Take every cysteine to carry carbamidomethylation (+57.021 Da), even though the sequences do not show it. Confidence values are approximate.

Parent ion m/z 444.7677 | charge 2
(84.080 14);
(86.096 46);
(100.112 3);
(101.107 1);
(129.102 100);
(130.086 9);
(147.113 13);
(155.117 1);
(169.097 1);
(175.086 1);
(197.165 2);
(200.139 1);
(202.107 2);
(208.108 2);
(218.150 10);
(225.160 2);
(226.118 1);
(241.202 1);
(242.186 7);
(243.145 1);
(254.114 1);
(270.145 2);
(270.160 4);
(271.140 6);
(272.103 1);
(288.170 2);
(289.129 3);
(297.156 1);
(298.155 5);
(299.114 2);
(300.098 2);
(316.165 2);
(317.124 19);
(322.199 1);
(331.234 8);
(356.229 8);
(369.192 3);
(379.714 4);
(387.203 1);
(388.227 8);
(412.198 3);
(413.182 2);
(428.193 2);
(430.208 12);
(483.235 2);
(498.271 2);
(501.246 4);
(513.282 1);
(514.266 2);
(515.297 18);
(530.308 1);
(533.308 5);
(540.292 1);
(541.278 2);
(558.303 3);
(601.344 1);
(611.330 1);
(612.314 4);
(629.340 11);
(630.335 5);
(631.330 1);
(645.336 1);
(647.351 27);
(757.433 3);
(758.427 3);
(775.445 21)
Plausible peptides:
1. IKNW[+15.9949]LAK, 90%
Elemental formula: C42H69N11O10; Error: -2.3 ppm; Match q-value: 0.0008
Fragment ions: imm(K-NH3) (84.080), imm(L/I) (86.096), imm(K) (101.107), y1-H2O (129.102), y1-NH3 (130.086), y1 (147.113), y2-H2O (200.139), y2 (218.150), b2-NH3 (225.160), b2 (242.186), internal KN (243.145), b4-NH3++ (271.140), internal W[+15.9949]L-CO (288.170), internal NW[+15.9949]-CO (289.129), internal W[+15.9949]L (316.165), internal NW[+15.9949] (317.124), y3 (331.234), b3 (356.229), y6-NH3++ (379.714), internal W[+15.9949]LA (387.203), y6++ (388.227), internal NW[+15.9949]L (430.208), internal NW[+15.9949]LA (501.246), y4-H2O (515.297), a4 (530.308), y4 (533.308), b4-H2O (540.292), b4-NH3 (541.278), b4 (558.303), y5 (647.351), y6 (775.445)

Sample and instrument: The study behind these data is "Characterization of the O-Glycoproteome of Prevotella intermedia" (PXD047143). The sample material stems from Prevotella intermedia ATCC 25611 = DSM 20706. Digest: trypsin. MS/MS acquired on Orbitrap Fusion Lumos.